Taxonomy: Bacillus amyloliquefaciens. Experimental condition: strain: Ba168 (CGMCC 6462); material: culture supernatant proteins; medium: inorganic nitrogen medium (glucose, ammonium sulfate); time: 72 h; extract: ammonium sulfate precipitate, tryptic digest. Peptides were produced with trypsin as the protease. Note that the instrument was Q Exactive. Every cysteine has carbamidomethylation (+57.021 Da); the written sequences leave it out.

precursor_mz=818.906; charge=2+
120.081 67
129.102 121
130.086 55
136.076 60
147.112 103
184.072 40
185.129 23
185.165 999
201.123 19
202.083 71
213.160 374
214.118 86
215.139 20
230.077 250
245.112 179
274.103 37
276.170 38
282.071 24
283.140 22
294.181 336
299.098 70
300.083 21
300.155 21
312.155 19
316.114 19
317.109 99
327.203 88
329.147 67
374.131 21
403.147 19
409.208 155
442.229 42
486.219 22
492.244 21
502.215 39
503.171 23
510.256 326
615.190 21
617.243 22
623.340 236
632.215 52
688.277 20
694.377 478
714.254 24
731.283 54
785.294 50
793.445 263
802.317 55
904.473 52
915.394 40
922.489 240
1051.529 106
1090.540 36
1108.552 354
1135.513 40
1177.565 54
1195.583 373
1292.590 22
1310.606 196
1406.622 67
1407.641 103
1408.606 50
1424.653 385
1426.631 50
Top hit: LVNDSGEEVALTDFK [0.99]
Chemical formula: C71H113N17O27 | Calculated mass: 1635.7992 Da | Bond coverage: 13 of 14 | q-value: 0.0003 | Protein match: thioredoxin-dependent peroxiredoxin (bcp, A0A9Q3LK69) | Neutral mass: 1635.797 Da
Fragment annotation: 147.11 y1 | 294.18 y2 | 409.21 y3 | 510.26 y4 | 623.34 y5 | 694.38 y6 | 793.45 y7 | 922.49 y8 | 1051.53 y9 | 1108.55 y10 | 1195.58 y11 | 1310.61 y12 | 1424.65 y13 | 213.16 b2 | 327.20 b3 | 442.23 b4 | 129.10 y1-H2O | 130.09 y1-NH3 | 276.17 y2-H2O | 492.24 y4-H2O | 904.47 y8-H2O | 1090.54 y10-H2O | 1177.57 y11-H2O | 1292.59 y12-H2O | 185.17 a2 | 185.13 internal AL | 202.08 internal ND-CO | 214.12 internal VN | 215.14 internal LT | 230.08 internal ND | 274.10 internal SGE | 299.10 internal NDS-H2O | 300.16 internal EVA | 316.11 internal GEE | 317.11 internal NDS | 329.15 internal VND | 374.13 internal NDSG | 403.15 internal SGEE | 120.08 imm F